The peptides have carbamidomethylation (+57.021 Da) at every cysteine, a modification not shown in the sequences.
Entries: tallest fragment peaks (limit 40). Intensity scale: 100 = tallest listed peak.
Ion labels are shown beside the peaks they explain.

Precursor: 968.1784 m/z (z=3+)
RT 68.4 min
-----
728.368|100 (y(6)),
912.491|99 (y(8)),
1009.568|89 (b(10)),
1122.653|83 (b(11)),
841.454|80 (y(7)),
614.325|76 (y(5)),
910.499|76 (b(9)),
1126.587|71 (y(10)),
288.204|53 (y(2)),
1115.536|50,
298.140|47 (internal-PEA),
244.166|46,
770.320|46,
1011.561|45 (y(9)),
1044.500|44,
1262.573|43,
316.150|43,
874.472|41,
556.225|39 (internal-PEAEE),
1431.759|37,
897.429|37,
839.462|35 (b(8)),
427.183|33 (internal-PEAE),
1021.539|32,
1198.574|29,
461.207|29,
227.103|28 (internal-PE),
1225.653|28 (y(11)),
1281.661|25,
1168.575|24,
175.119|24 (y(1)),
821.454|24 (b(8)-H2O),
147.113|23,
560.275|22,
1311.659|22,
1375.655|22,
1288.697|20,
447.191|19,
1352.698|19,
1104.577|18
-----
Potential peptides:
1. IHTSTVTVAVLPEAEEVDVAINPNDIR, probability 0.99
PTMs: none | Chemical formula: C126H208N34O44 | Monoisotopic mass: 2901.5084 Da | Precursor error: +1.7 ppm | Intensity explained: 60% | Bonds covered: 13 of 26 | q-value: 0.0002 | Source protein: Peptide chain release factor 1 (prfA, A0A857DP42) | Protein's organism: Dehalobacter restrictus | Order not shown by the fragments: I1-V8, P12-E16, P23-D25
Likely also present: VTDMLIM[Oxidation]AFSSGTTGYPK [z=2] - y(1) 147.11, y(2) 244.17, b(3) 316.15, b(4) 447.19, b(5) 560.28, y(9) 897.43, y(10) 1044.50, y(11) 1115.54, y(12) 1262.57, y(13) 1375.66

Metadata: Biological source: Dehalobacter restrictus. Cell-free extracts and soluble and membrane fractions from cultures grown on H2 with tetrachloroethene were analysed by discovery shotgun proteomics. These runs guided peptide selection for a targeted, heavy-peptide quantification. The proteins had been digested by trypsin. Instrument = Orbitrap Exploris 480; fragmentation = HCD.